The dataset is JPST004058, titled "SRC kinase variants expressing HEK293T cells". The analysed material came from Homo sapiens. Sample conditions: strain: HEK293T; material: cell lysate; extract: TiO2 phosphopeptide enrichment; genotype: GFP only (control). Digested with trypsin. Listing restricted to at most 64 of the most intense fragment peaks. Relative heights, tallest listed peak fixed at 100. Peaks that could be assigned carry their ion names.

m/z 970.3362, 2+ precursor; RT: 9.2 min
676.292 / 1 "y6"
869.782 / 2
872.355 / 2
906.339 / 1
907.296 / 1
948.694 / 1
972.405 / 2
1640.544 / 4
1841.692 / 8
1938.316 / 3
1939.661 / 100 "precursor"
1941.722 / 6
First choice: KGS(+79.97)GS(+79.97)EQEGEDEEGGER
Est. probability: 60%